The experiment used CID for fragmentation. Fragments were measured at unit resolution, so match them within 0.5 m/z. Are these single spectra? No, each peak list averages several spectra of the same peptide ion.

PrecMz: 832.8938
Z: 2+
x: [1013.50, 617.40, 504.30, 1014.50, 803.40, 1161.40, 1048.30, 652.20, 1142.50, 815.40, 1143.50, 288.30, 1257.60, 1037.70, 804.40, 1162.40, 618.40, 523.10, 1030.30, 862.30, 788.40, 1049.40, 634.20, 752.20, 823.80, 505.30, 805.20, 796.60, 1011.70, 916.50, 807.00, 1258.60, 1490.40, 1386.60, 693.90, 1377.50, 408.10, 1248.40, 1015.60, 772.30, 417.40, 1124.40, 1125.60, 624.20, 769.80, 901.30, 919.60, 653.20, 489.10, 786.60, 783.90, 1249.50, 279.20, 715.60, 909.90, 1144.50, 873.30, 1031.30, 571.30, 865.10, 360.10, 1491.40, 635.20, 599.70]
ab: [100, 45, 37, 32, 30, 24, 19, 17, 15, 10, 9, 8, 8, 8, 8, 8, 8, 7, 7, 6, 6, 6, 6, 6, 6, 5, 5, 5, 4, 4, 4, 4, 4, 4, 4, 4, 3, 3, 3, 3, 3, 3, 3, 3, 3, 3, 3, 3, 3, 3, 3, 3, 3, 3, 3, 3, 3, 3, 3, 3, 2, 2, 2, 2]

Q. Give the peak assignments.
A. y(8) at 1013.50 | y(5) at 617.40 | y(4) at 504.30 | y(8) isotope at 1014.50 | y(6) at 803.40 | b(9) at 1161.40 | b(8) at 1048.30 | b(5) at 652.20 | y(9) at 1142.50 | y(2) at 288.30 | y(10) at 1257.60 | y(6) isotope at 804.40 | b(9) isotope at 1162.40 | y(5) isotope at 618.40 | b(4) at 523.10 | b(8)-H2O at 1030.30 | b(7) at 862.30 | b(8) isotope at 1049.40 | b(5)-H2O at 634.20 | p-H2O++ at 823.80 | y(7) at 916.50 | y(10) isotope at 1258.60 | y(11) at 1386.60 | y(11)++ at 693.90 | b(11) at 1377.50 | b(3) at 408.10 | b(10) at 1248.40 | y(3) at 417.40 | a(5) at 624.20 | b(5) isotope at 653.20 | b(10) isotope at 1249.50 | b(2) at 279.20 | b(8)-H2O isotope at 1031.30 | b(5)-H2O isotope at 635.20

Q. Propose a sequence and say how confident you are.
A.
* YDEDEPLWISELR, 0.99

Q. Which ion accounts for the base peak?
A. The ion at m/z 1013.50 is y(8), corresponding to the last 8 residues (PLWISELR), charge 1+.